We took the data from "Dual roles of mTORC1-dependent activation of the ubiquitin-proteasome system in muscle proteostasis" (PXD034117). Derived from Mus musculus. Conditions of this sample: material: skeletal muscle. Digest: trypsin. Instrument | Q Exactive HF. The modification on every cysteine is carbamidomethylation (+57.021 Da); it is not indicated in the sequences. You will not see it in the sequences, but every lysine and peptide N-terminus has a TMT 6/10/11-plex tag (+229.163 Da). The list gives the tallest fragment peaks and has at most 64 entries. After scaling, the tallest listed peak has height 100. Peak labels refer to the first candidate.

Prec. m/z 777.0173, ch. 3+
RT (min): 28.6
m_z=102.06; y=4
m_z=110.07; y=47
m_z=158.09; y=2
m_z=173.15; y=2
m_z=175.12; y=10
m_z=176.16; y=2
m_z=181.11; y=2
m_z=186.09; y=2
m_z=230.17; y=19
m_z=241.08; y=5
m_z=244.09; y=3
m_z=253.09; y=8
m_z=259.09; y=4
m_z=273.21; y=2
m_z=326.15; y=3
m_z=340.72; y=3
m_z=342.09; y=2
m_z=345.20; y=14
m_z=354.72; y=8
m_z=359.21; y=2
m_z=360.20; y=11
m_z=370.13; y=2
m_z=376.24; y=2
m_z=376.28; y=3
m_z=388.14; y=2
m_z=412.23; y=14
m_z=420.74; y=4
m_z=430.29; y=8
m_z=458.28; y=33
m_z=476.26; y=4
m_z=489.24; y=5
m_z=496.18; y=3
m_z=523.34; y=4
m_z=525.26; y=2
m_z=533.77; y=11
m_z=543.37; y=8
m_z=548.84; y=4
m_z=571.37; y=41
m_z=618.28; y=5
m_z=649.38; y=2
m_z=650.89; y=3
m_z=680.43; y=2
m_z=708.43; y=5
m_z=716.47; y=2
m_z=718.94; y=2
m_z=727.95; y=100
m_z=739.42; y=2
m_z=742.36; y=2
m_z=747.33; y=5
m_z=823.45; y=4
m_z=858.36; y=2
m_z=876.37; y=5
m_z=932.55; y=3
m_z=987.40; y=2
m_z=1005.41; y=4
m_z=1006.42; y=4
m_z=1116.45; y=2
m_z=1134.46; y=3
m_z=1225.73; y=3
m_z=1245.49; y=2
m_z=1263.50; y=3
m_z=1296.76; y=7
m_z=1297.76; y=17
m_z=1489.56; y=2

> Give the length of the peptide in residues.
17 residues.

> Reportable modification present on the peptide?
No reportable modification.

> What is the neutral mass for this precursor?
(m/z − 1.00728) × 3 = 2328.030 Da.

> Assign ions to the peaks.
{"Imm-H": 110.07, "b3": 571.37, "b2": 458.28, "intact tag": 230.17, "b1": 345.20, "b5^2": 412.23, "b7^2": 533.77, "y3": 360.20, "y1": 175.12, "b4^2": 354.72, "internal-HD": 253.09, "a3": 543.37, "a2": 430.29, "y5": 618.28, "internal-EE-18": 241.08, "y4": 489.24, "b4": 708.43, "y7": 876.37, "y6": 747.33, "b5": 823.45, "y8 isotope": 1006.42, "y8": 1005.41, "Imm-E": 102.06, "b6^2": 476.26, "internal-EE": 259.09, "internal-DQ": 244.09, "y9": 1134.46, "internal-HDQD": 496.18, "y10": 1263.50, "y8-18": 987.40, "internal-GQ": 186.09, "b7-17^2": 525.26, "internal-EEE": 388.14, "y1-17": 158.09, "y10-18": 1245.49, "y9-18": 1116.45, "a4": 680.43, "internal-EEE-18": 370.13, "y7-18": 858.36, "y12-17": 1489.56}

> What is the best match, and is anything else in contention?
  DLIHDQDEEEEEEEGQR: 0.99

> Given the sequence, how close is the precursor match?
Referenced to the computed m/z of 777.0137, the error is +4.6 ppm.

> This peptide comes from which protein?
NSFL1 cofactor p47 (Nsfl1c, Q9CZ44), residues 77 to 93.

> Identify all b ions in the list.
b1, b2, b3, b4, b5, b6 and b7.